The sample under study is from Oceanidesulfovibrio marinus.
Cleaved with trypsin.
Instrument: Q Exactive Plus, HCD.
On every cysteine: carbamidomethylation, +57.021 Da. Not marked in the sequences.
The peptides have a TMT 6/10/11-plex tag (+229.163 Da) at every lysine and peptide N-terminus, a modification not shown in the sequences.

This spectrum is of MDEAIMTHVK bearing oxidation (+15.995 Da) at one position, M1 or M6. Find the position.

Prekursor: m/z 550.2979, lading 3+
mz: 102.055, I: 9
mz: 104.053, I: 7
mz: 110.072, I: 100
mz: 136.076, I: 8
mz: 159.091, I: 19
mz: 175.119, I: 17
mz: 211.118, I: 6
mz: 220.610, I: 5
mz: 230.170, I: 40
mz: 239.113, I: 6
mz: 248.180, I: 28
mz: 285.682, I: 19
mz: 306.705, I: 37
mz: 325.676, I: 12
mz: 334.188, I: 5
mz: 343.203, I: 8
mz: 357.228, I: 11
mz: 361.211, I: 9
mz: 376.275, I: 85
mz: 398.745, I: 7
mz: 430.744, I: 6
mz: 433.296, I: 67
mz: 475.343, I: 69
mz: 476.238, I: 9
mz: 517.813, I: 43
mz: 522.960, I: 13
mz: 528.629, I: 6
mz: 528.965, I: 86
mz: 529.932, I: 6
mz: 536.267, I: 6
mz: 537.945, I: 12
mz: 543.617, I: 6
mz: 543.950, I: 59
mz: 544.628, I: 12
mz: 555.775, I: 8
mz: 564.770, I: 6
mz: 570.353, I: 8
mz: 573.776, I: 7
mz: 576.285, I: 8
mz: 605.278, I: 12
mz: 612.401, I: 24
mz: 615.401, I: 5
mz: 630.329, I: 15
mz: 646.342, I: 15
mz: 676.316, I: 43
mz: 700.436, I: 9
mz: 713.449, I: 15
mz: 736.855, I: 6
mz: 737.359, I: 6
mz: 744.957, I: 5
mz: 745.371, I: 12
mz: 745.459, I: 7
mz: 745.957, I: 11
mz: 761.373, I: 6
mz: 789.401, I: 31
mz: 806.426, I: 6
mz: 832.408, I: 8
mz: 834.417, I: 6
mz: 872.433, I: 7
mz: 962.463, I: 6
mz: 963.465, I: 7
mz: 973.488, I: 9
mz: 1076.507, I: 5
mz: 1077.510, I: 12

The fragment evidence, b3 at 605.278, b4 at 676.316 and b5 at 789.401, agrees with M6 but not with M1. The modification sits at M6, so the peptide is MDEAIM[Oxidation]THVK.

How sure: almost certain
Interpreted peaks: 102.055 (immonium E) | 104.053 (immonium M) | 110.072 (immonium H) | 211.118 (int(TH-CO)) | 230.170 (intact tag) | 239.113 (int(TH)) | 306.705 (y3++) | 357.228 (y4++) | 361.211 (b1) | 376.275 (y1) | 398.745 (y5-CH4SO++) | 430.744 (y5++) | 475.343 (y2) | 476.238 (b2) | 528.965 (precursor-CH4SO+++) | 605.278 (b3) | 612.401 (y3) | 676.316 (b4) | 713.449 (y4) | 789.401 (b5) | 872.433 (b6-CH4SO) | 973.488 (b7-CH4SO)